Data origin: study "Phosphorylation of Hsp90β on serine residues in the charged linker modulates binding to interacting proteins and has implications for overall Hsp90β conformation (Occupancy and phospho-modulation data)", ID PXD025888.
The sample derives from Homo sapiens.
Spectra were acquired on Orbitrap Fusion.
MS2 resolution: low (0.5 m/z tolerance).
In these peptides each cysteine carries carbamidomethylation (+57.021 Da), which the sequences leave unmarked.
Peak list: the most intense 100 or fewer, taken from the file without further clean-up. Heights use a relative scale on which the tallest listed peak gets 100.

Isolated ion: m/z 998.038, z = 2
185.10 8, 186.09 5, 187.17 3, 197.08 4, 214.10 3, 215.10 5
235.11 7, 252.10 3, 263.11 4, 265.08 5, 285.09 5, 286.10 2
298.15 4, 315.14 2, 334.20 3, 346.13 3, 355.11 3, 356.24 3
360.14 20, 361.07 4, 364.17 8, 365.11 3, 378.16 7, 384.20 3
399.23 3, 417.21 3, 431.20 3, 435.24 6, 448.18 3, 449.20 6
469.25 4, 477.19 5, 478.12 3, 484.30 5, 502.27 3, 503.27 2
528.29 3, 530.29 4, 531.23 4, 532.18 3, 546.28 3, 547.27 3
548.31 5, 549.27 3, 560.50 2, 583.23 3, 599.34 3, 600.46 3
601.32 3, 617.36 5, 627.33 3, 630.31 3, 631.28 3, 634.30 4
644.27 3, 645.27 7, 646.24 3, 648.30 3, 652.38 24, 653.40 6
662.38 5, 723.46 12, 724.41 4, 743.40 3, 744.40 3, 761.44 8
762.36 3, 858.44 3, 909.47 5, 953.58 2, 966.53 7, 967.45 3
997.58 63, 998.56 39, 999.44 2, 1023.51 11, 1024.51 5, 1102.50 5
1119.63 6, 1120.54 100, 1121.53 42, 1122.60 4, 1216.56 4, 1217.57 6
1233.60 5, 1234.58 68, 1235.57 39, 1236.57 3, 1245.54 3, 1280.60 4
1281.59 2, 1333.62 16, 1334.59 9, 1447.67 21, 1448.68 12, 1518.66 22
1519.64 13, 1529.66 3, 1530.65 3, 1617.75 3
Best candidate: ITYVANVNPGGWAPASVLR[+10.0083]
ID confidence: 0.99
Formula: C85[13C]6H141N21[15N]4O25
Share of listed intensity explained: 65%
Source protein: Ceramide transfer protein (CERT1, Q9Y5P4)
Protein positions: 577-595
Protein's organism: Homo sapiens
Order not shown by the fragments: I1-T2, P14-A15, S16-V17
Labelled peaks: 185.10 -> y1, 197.08 -> b2-H2O, 215.10 -> b2, 298.15 -> y2, 360.14 -> b3-H2O, 361.07 -> b3-H2O 13C, 378.16 -> b3, 449.20 -> a4, 477.19 -> b4, 484.30 -> y4, 530.29 -> b5-H2O, 548.31 -> b5, 644.27 -> b6-H2O, 645.27 -> b6-NH3, 646.24 -> b6-NH3 13C, 652.38 -> y6, 653.40 -> y6 13C, 662.38 -> b6, 723.46 -> y7, 743.40 -> b7-H2O, 744.40 -> b7-NH3, 761.44 -> b7, 762.36 -> b7 13C, 858.44 -> b8-NH3, 909.47 -> y8, 966.53 -> y9, 967.45 -> y9 13C, 1023.51 -> y10, 1024.51 -> y10 13C, 1102.50 -> y11-H2O, 1120.54 -> y11, 1121.53 -> y11 13C, 1216.56 -> y12-H2O, 1217.57 -> y12-NH3, 1234.58 -> y12, 1235.57 -> y12 13C, 1333.62 -> y13, 1334.59 -> y13 13C, 1447.67 -> y14, 1448.68 -> y14 13C, 1518.66 -> y15, 1519.64 -> y15 13C, 1617.75 -> y16